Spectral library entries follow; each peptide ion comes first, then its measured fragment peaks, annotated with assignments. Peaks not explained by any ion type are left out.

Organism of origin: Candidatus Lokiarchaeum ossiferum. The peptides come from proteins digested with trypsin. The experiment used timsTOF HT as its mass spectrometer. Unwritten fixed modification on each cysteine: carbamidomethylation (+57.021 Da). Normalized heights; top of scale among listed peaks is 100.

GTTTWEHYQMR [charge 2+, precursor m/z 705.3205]
242.111 7 b3-H2O
343.157 32 b4-H2O
525.234 37 y7^2
529.237 7 b5-H2O
575.760 11 y8^2
597.282 63 y4
617.278 6 y9-H2O^2
617.769 12 y9-NH3^2
626.283 6 y9^2
676.805 7 y10^2
696.307 8 precursor-H2O^2
696.812 16 precursor-NH3^2
717.303 8 y5-NH3
734.344 59 y5
795.354 5 b7-H2O
813.348 4 b7
846.350 6 y6-NH3
863.383 100 y6
1049.469 25 y7
1104.484 8 b9
1235.515 6 b10
Reliability: secure

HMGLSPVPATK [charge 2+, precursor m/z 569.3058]
398.235 9 y4-H2O
416.253 51 y4
496.255 14 b10^2
526.245 21 b5
560.306 21 precursor-H2O^2
612.375 8 y6
699.406 10 y7
722.367 80 b7
812.498 10 y8
869.507 100 y9
991.491 22 b10
1000.548 27 y10
Reliability: secure

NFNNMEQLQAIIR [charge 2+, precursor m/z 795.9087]
262.116 13 b2
288.204 24 y2
376.159 14 b3
401.290 20 y3
472.323 88 y4
490.205 52 b4
583.351 11 y5-NH3
600.382 100 y5
603.231 10 b5-H2O
604.218 16 b5-NH3
621.246 49 b5
656.350 20 y11-H2O^2
665.351 14 y11^2
713.464 53 y6
738.886 25 y12^2
786.902 19 precursor-H2O^2
787.387 23 precursor-NH3^2
787.403 22 precursor-H2O^2 isotope
841.522 77 y7
878.354 12 b7
953.541 23 y8-NH3
970.566 54 y8
1101.608 25 y9
1215.648 26 y10
1329.703 28 y11
Reliability: secure